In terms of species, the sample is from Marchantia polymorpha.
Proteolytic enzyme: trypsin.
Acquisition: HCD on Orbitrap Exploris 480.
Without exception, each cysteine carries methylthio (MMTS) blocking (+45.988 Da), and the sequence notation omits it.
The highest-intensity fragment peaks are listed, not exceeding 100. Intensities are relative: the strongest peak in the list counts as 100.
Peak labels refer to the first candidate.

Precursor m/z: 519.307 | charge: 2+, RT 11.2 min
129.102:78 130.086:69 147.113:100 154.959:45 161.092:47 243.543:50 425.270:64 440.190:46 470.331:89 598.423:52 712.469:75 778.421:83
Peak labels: 147.113 (y(1) +K) | 470.331 (y(4) +PLI) | 598.423 (y(5) +K) | 712.469 (y(6) +N) | 425.270 (y(7) 2+ +H) | 440.190 (b(4)) | 778.421 (b(7) +KPL) | 129.102 (y(1)-H2O) | 130.086 (y(1)-NH3) | 161.092 (a(2))
Likeliest peptide: TSHNKPLIK (99%)
Modifications: none | Formula: C46H80N14O13 | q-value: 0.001 | Protein: Phospholipase D (AXG93_492s1150, A0A176W3I9) | Location: 357-365